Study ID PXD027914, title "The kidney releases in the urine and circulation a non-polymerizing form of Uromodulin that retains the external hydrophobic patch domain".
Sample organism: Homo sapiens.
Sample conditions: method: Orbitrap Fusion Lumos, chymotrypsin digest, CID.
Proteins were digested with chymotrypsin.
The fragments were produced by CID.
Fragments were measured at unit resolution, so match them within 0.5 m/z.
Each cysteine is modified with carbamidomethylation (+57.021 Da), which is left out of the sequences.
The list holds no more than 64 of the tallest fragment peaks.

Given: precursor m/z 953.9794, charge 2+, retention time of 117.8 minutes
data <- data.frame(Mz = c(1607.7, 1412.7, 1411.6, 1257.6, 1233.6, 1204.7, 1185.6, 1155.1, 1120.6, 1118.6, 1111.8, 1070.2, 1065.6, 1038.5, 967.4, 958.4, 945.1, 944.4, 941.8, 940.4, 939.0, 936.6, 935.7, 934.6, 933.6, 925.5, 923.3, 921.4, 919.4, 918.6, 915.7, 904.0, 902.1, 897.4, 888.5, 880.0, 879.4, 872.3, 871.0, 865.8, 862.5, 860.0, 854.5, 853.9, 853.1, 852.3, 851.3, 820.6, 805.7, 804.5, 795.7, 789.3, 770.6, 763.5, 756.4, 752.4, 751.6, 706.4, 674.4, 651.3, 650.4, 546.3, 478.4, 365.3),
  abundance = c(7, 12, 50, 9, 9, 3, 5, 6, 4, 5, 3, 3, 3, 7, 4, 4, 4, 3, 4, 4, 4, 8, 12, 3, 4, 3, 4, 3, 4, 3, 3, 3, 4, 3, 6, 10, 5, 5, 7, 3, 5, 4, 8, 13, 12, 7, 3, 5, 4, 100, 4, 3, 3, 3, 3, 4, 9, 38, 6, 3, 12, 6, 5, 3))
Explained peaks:
ion	m/z
y6	650.4
y8	852.3
y9	967.4
y10	1038.5
y11	1185.6
y13	1411.6
y13 2+	706.4
y15	1607.7
y15 2+	804.5
y16 2+	853.9
y17 2+	897.4
b9	940.4
b12	1257.6
b5-H2O	478.4
parent-H2O 2+	945.1
y6 isotope	651.3
y13 isotope	1412.7
Candidate peptides:
- ISVPVPEFADSDPANIVH [0.99]
Explained intensity: 55%
Protein: Integral membrane protein 2B (ITM2B, Q9Y287)
Location: 130-147
Cleavage: one end was not made by the enzyme
Stretches of unproven order: P4-V5, P6-E7, S11-D12, P13-H18